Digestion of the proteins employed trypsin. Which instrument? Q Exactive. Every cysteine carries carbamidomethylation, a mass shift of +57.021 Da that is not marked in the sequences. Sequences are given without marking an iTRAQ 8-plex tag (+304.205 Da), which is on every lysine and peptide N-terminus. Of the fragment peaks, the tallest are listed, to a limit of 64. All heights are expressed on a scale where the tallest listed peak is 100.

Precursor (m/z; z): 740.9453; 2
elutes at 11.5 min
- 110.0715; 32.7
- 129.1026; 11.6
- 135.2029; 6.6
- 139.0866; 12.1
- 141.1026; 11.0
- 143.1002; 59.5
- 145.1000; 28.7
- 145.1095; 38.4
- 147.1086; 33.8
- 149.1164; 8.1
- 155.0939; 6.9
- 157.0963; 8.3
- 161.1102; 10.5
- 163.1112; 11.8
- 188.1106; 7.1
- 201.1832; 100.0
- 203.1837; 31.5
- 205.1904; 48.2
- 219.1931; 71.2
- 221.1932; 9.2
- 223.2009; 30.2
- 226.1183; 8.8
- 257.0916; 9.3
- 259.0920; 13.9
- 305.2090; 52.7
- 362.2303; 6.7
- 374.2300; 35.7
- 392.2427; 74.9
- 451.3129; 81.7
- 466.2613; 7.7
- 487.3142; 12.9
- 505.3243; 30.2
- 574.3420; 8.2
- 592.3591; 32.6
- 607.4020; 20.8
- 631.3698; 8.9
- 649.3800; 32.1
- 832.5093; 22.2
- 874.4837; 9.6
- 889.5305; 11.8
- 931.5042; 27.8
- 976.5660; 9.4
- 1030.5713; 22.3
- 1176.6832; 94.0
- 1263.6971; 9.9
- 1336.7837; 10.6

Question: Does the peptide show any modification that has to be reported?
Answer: None to report.

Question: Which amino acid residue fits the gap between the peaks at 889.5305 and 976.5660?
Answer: Observed difference: 87.0355. Matching residue: serine (S). Residue mass: 87.0320.

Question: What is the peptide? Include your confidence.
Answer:
1) SLSGPQGVK	0.99

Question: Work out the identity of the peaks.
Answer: 451.3129 y1 | 607.4020 y3 | 832.5093 y5 | 889.5305 y6 | 976.5660 y7 | 392.2427 b1 | 505.3243 b2 | 592.3591 b3 | 649.3800 b4 | 874.4837 b6 | 931.5042 b7 | 1030.5713 b8 | 487.3142 b2-H2O | 574.3420 b3-H2O | 631.3698 b4-H2O | 305.2090 intact tag